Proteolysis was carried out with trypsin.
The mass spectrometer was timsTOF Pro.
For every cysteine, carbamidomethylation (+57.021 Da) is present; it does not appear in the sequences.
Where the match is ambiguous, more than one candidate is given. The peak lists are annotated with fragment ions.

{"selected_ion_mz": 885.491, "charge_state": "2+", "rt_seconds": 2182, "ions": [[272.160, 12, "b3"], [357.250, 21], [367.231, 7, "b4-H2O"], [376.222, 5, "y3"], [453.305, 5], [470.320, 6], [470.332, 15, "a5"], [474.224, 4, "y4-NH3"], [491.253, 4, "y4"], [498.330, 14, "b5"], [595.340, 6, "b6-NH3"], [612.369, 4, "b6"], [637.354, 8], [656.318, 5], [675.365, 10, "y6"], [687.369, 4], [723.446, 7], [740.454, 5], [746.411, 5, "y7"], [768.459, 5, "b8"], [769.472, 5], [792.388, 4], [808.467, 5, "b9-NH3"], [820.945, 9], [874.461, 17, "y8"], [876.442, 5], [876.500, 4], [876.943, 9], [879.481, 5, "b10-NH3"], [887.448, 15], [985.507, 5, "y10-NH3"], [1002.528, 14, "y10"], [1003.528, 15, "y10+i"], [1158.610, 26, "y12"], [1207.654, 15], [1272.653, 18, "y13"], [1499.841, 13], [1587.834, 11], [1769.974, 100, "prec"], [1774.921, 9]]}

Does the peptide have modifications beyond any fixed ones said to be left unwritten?
None.

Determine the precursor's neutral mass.
Applying (m/z − 1.00728) × 2 yields 1768.967 Da.

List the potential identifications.
IGTLINGVGAQAALDTQK
Conf.: 99%

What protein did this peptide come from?
beta-glucosidase (CCNA_01162, A0A0H3C5R6), residues 94 to 111.